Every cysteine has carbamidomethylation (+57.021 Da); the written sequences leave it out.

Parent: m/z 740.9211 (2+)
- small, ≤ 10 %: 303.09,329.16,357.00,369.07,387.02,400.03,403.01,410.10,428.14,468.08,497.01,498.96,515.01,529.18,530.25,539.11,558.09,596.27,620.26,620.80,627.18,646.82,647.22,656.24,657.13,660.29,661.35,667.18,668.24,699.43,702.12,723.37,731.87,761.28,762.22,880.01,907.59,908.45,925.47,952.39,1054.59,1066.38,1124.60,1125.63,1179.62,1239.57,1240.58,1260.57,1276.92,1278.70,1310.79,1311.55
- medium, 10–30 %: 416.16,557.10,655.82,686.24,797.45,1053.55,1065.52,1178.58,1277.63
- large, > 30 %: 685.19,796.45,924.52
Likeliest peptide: GIADAEQPGLIIVGK
Confidence in the match: 0.65
Close rivals: AVADAEQPGLIIVGK (0.25)
More than one sequence is compatible with the scan.
Observed mass: 1479.828 Da
Assignments under the best match: {"y8": 796.45, "b7": 685.19, "y9": 924.52, "y8 isotope": 797.45, "y10": 1053.55, "y4": 416.16, "y13++": 655.82, "b11": 1065.52, "b13": 1277.63, "b6": 557.10, "b12": 1178.58, "b7 isotope": 686.24, "a6 or y5": 529.18, "b7-H2O": 667.18, "y11": 1124.60, "y10 isotope": 1054.59, "b13 isotope": 1278.70, "y9 isotope": 925.47, "precursor-H2O++": 731.87, "y12": 1239.57, "b10": 952.39, "y3": 303.09, "b5": 428.14, "b11 isotope": 1066.38, "b12 isotope": 1179.62, "b4": 357.00, "b6 isotope": 558.09, "y13": 1310.79, "b6-H2O": 539.11, "y11 isotope": 1125.63, "y7": 699.43, "y12 isotope": 1240.58, "b5-H2O": 410.10, "y12++": 620.26, "b13-NH3": 1260.57, "a4": 329.16}

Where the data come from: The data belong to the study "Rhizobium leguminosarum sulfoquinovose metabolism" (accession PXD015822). Taxon: Rhizobium cf. leguminosarum. The sample: material: whole cell lysate; treatment: sulfoquinovose. Proteins were cut into peptides with trypsin. Data were collected with CID fragmentation on LTQ Orbitrap Elite. MS2 resolution: low (0.5 m/z tolerance).